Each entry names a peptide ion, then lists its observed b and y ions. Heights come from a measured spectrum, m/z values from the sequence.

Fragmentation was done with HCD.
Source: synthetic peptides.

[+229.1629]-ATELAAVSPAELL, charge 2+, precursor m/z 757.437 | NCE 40
132.102 5 y1+
245.186 8 y2+
301.207 10 b1+
402.255 6 b2+
531.298 34 b3+
542.318 4 y5+
644.382 46 b4+
715.419 85 b5+
786.456 100 b6+
885.524 36 b7+
972.556 20 b8+

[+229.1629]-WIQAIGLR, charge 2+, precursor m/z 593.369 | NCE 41
175.119 91 y1+
288.203 5 y2+
345.224 14 y3+
416.250 65 b1+
458.309 9 y4+
529.346 59 y5+
657.392 100 b3+
728.429 84 b4+
770.488 48 y7+
841.513 20 b5+
898.535 31 b6+

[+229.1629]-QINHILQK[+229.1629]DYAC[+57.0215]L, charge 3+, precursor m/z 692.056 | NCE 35
132.102 1 y1+
292.133 12 y2+
358.229 9 b1+
361.711 100 b4++
363.170 1 y3+
418.253 26 b5++
471.313 11 b2+
474.795 9 b6++
538.824 4 b7++
585.356 76 b3+
717.453 4 b8++
722.415 48 b4+
774.967 13 b9++
856.498 7 b10++
892.017 8 b11++
998.518 14 y6+
1076.641 2 b7+
1126.576 19 y7+
1239.661 33 y8+
1352.745 4 y9+

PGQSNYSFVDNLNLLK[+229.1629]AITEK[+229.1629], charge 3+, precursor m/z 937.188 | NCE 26
283.140 38 b3+
370.172 18 b4+
376.276 17 y1+
484.215 15 b5+
505.318 7 y2+
574.376 19 y6++
606.366 31 y3+
630.918 20 y7++
647.278 19 b6+
687.460 11 y8++
719.450 13 y4+
734.310 11 b7+
744.482 21 y9++
790.487 25 y5+
858.045 53 y11++
915.559 76 y12++
965.093 53 y13++
980.447 10 b9+
1038.627 47 y14++
1082.143 100 y15++
1095.474 15 b10+
1102.599 13 b18++
1163.675 41 y16++
1220.696 20 y17++
1264.212 17 y18++

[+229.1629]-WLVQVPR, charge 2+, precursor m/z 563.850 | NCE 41
175.119 33 y1+
272.172 59 y2+
371.240 11 y3+
416.250 55 b1+
499.299 14 y4+
529.334 95 b2+
598.367 26 y5+
628.402 100 b3+
711.451 42 y6+
756.461 95 b4+
855.529 15 b5+

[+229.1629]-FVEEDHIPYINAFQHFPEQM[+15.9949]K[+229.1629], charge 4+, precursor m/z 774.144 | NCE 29
376.276 13 y1+
377.239 2 b1+
439.236 10 y5++
476.307 4 b2+
493.743 100 b6++
512.770 4 y6++
523.311 2 y2+
541.271 2 y11+++
550.285 19 b7++
598.811 2 b8++
605.350 5 b3+
651.370 4 y3+
665.671 7 y14+++
680.343 4 b9++
690.681 2 b15+++
718.863 3 y9++
734.392 8 b4+
736.885 3 b10++
754.382 3 y10++
780.412 3 y4+
793.906 3 b11++
811.403 6 y11++
829.425 6 b12++
830.409 3 y18+++
849.419 76 b5+
867.945 5 y12++
877.465 34 y5+
949.477 5 y13++
966.988 22 b14++
986.478 30 b6+
998.003 47 y14++
1024.533 9 y6+
1099.562 14 b7+
1161.592 6 y7+
1289.651 2 y8+

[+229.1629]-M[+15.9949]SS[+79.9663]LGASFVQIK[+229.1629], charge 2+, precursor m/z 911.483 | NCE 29
376.276 100 y1+
377.206 28 b1+
464.238 12 b2+
489.360 44 y2+
617.418 49 y3+
716.487 22 y4+
801.342 5 b5+
863.555 21 y5+
950.587 27 y6+
1021.624 11 y7+
1078.646 30 y8+
1191.730 26 y9+
1205.547 8 b9+
1333.606 3 b10+
1358.728 4 y10+
1445.760 4 y11+
1446.690 5 b11+